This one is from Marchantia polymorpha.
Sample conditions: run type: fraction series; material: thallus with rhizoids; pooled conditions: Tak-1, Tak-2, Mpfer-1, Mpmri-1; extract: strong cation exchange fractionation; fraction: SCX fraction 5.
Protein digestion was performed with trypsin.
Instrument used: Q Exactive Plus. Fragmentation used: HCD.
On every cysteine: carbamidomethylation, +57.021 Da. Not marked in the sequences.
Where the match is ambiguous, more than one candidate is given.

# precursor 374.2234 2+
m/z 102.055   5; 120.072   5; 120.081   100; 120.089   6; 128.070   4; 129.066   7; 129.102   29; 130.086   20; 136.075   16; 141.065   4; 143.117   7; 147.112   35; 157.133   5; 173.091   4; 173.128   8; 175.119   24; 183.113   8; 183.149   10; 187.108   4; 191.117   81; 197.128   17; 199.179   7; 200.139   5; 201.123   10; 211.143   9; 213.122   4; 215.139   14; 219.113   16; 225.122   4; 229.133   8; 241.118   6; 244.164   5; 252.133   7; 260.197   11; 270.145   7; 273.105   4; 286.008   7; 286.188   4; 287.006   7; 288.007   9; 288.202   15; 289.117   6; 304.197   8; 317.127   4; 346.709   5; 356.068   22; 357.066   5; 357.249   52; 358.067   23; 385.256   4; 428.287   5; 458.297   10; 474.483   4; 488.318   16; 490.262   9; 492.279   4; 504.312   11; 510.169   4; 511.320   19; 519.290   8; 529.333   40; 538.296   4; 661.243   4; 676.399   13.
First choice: AFATPLK
Est. probability: 99%
Also possible: none
Mods: none
Error: -0.6 ppm
Matched intensity: 55%
Order not shown by the fragments: none
What each peak is: 147.112 y1, 260.197 y2, 357.249 y3, 458.297 y4, 529.333 y5, 676.399 y6, 219.113 b2, 129.102 y1-H2O, 130.086 y1-NH3, 511.320 y5-H2O, 191.117 a2, 173.091 internal AT, 183.149 internal PL-CO, 211.143 internal PL, 252.133 internal ATP-H2O, 270.145 internal ATP, 120.081 imm(F)